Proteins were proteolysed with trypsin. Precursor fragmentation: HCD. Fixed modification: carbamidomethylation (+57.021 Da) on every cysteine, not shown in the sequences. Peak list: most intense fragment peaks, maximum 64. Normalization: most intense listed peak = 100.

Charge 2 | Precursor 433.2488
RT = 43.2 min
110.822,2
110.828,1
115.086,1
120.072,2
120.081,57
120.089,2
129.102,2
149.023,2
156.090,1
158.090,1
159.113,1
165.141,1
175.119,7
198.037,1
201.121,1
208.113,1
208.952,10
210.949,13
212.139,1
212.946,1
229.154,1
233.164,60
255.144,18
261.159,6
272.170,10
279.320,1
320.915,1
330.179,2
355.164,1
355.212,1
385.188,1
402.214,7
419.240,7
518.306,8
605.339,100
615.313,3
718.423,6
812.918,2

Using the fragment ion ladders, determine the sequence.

The precursor at m/z 433.2488, charge 2+, has a neutral mass of 864.483 Da.

The y series goes from the C-terminus, and its starting value is water plus a proton (19.018):
y1 175.119: +156.101 = R
y2 272.170: +97.051 = P
y3 419.240: +147.070 = F
y4 518.306: +99.066 = V
y5 605.339: +87.033 = S
y6 718.423: +113.084 = L/I
What is left from the last y ion to MH+: 147.07 = F

The matched sequence, FISVFPR, has a theoretical mass of 864.486 Da. The mass differences alone cannot distinguish L from I.

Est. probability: 99%
Fragment matches:
| m/z | ion |
|---|---|
| 175.119 | y1 +R |
| 272.170 | y2 +P |
| 419.240 | y3 +F |
| 518.306 | y4 +V |
| 605.339 | y5 +S |
| 718.423 | y6 +I |
| 261.159 | b2 +FI |
| 158.090 | y1-NH3 |
| 255.144 | y2-NH3 |
| 402.214 | y3-NH3 |
| 330.179 | b3-H2O |
| 233.164 | a2 |
| 201.121 | internal-IS |
| 120.081 | Imm-F |